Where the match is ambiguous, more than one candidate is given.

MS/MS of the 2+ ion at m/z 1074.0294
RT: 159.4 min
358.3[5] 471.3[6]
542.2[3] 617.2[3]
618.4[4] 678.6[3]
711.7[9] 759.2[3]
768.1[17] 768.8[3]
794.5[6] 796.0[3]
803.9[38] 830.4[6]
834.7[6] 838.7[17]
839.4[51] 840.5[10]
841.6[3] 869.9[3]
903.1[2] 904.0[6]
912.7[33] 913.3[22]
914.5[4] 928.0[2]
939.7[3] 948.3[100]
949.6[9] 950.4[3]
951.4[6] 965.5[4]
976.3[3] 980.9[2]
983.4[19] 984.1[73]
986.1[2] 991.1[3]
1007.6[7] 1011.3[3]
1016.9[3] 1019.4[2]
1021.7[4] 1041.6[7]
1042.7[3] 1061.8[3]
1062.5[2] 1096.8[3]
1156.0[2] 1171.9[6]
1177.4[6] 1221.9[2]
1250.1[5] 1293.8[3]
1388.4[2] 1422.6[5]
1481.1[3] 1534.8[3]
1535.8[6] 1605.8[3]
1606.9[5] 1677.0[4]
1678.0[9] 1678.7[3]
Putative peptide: [TMT6plex]-QLGFTDTNEGELAAFAAY, probability 90%
Mods: a TMT 6/10/11-plex tag on the N-terminus | Precursor error: +1.0 ppm | Matched intensity: 10% | Cleavages seen: 5 of 17 | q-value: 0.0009 | Source protein: Nicotinate phosphoribosyltransferase (PAPYR_260, A0ABQ8UV92) | Species: Paratrimastix pyriformis | Neutral mass: 2146.044 Da | Order not fixed by the main ion series: L2-N8, G10-L12, A14-Y18
Peak annotations:
358.3: b1+
542.2: y5+
912.7: y9+
1041.6: y10+
1042.7: y10+ isotope
1534.8: b12+
1605.8: b13+

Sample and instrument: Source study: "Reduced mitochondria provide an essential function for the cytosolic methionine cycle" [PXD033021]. Species: Paratrimastix pyriformis. Sample conditions: material: cells; tmt channels: differential centrifugation subcellular fractions (LOPIT). The protease here was trypsin. How were the spectra acquired? On Orbitrap Fusion, using CID. Expect fragment mass errors of up to 0.5 m/z.